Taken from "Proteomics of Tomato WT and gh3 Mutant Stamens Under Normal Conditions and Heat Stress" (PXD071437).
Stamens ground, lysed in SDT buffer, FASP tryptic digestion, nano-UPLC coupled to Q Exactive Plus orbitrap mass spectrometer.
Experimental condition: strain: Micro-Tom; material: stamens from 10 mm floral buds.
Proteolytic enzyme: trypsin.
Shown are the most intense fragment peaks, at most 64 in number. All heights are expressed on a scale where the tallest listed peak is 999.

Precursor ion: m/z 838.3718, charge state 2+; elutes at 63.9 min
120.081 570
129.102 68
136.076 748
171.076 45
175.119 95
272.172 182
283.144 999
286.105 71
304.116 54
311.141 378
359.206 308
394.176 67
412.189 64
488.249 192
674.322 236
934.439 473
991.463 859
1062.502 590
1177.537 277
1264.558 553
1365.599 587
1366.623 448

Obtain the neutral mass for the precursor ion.
1674.729 Da. Working: subtract the proton mass 1.00728 from the m/z, then multiply by 2.

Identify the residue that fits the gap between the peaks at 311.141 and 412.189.
The interval measures 101.048 and matches threonine (T), residue mass 101.048.

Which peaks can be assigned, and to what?
175.119  y1
272.172  y2
359.206  y3
488.249  y4
674.322  y5
934.439  y7
991.463  y8
1062.502  y9
1177.537  y10
1264.558  y11
1365.599  y12
311.141  b2
412.189  b3
394.176  b3-H2O
283.144  a2
286.105  internal TSD-H2O
304.116  internal TSD
120.081  F immonium
136.076  Y immonium

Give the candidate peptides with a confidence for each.
FYTSDAGPYWESPR (near certain, 99%)

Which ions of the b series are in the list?
b2 and b3.

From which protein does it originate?
Methyltransferase type 11 domain-containing protein (LOC101256176, A0A3Q7G067), residues 154 to 167.

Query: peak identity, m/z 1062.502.
The peak at m/z 1062.502 is y9: the last 9 residues (AGPYWESPR), charge 1+.